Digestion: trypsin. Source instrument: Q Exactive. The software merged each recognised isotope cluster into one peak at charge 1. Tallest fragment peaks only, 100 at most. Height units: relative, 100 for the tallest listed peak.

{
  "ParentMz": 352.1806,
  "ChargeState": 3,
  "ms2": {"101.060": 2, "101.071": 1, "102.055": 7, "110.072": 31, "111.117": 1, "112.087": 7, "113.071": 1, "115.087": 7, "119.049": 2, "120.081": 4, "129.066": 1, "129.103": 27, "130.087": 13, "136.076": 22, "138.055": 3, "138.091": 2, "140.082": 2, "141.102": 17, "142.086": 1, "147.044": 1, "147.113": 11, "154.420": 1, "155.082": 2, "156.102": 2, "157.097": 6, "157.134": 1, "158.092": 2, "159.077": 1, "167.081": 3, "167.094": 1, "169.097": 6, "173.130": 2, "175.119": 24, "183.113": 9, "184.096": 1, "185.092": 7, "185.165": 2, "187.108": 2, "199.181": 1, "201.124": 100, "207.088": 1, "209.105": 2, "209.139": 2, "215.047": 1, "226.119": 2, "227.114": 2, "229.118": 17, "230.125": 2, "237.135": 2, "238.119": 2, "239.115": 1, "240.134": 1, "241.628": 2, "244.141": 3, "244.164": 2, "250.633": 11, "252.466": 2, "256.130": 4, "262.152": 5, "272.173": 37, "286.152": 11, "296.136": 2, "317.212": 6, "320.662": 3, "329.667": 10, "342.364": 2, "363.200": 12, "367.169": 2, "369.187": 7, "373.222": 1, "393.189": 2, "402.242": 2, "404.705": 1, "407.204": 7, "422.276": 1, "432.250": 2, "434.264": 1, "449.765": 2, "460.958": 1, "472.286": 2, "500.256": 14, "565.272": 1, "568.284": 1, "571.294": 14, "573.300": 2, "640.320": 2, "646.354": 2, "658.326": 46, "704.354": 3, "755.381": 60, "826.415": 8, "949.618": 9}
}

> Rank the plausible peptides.
DLAPSAHTSR - confident

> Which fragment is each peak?
y1 = 175.119, y2 = 262.152, y3 = 363.200, y4 = 500.256, y4 2+ = 250.633, y5 = 571.294, y5 2+ = 286.152, y6 = 658.326, y6 2+ = 329.667, y7 = 755.381, y7 3+ = 252.466, y8 = 826.415, b2 = 229.118, y1-NH3 = 158.092, y2-H2O = 244.141, y4-H2O 2+ = 241.628, y6-H2O = 640.320, y6-H2O 2+ = 320.662, y7-H2O 2+ = 369.187, y8-H2O 2+ = 404.705, a2 = 201.124, internal-AP-CO = 141.102, internal-PS-CO = 157.097, internal-SA = 159.077, internal-PS-H2O = 167.081, internal-AP = 169.097, internal-PS = 185.092, internal-AH = 209.105, internal-APS-H2O = 238.119, internal-HT = 239.115, internal-APS = 256.130, internal-SAH = 296.136, internal-PSAH = 393.189, imm H = 110.072, imm R-NH3 = 112.087